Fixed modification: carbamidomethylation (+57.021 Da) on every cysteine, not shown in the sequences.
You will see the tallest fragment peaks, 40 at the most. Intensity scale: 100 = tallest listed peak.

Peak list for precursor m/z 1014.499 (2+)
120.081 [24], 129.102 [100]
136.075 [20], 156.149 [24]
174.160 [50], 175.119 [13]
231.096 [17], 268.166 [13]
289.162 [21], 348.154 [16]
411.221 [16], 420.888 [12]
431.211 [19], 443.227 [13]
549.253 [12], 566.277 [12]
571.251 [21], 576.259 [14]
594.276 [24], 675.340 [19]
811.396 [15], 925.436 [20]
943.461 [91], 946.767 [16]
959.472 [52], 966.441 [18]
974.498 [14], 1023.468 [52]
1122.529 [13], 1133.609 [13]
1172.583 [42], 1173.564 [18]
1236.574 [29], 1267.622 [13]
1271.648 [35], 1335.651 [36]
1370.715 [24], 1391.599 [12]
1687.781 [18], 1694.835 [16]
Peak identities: immonium Y (136.075); y1 (175.119); y3 (289.162); b3-H2O (348.154); internal TTEV (431.211); a5 (566.277); b5-H2O (576.259); b5 (594.276); b6-H2O (675.340); y10-CH4SO (959.472); y9 (966.441); y10 (1023.468); y11 (1122.529); y12-CH4SO (1172.583); y12 (1236.574); y13-CH4SO (1271.648); y13 (1335.651); y14-CH4SO (1370.715)
Top hit: YTTEVVVNVGGTM[+15.9949]QMLGGR, weak / YTTEVVVNVGGTMQM[+15.9949]LGGR, weak
Neutral mass: 2026.983 Da

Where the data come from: Digestion enzyme: trypsin. Data were collected with HCD fragmentation on Q Exactive.